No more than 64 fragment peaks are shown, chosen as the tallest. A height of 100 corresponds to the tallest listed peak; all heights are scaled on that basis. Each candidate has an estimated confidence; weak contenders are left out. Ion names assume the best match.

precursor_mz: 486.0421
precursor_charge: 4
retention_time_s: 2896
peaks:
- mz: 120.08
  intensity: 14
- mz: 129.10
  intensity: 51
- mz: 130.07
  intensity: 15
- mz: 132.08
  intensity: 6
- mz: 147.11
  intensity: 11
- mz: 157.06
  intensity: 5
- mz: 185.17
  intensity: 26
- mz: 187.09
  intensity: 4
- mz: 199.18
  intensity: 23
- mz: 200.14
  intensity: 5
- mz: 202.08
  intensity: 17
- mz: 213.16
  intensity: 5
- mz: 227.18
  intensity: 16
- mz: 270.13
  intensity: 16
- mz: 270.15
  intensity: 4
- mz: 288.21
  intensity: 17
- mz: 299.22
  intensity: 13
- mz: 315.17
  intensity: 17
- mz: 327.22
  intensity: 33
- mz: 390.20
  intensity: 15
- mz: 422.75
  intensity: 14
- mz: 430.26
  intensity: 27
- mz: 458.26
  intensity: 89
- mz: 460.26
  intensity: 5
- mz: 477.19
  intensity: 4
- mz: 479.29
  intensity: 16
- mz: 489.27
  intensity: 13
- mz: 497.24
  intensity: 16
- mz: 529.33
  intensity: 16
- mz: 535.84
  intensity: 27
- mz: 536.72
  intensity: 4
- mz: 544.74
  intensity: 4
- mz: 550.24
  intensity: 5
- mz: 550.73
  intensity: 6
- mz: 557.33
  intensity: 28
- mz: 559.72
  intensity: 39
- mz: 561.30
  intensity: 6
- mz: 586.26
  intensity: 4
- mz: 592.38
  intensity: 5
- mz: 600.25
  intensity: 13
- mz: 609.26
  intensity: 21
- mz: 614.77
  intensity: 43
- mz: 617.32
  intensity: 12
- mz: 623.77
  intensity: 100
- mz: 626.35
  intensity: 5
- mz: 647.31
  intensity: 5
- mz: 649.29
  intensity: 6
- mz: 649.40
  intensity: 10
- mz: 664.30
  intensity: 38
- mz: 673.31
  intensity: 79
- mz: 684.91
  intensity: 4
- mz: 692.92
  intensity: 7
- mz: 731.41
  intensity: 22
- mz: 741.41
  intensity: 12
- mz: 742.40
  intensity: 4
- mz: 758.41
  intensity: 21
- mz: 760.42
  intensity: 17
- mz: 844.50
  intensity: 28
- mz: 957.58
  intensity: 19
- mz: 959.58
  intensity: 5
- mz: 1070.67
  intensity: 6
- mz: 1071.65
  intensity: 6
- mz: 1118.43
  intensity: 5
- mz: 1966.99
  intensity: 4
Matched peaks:
147.11 y1
390.20 y3
489.27 y4
731.41 y6
844.50 y7
422.75 y7^2
957.58 y8
479.29 y8^2
1070.67 y9
535.84 y9^2
592.38 y10^2
649.40 y11^2
692.92 y12^2
327.22 b3
458.26 b4
557.33 b5
758.41 b7
129.10 y1-H2O
130.07 y2-NH3^2
187.09 y3-NH3^2
626.35 b6-H2O
299.22 a3
430.26 a4
529.33 a5
315.17 int SNI
Putative IDs:
#1 RAVMVSNILLINKVNEK [high, 99%]
Molecular formula: C85H153N25O24S
Calculated mass: 1940.1241 Da
Protein: Guanine deaminase (GDA, Q9Y2T3)
Species: Homo sapiens
Order not fixed by the main ion series: R1-V3, N12-K13, N15-E16

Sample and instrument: The sample comes from Homo sapiens. Cleavage enzyme: trypsin. The method of fragmentation was HCD.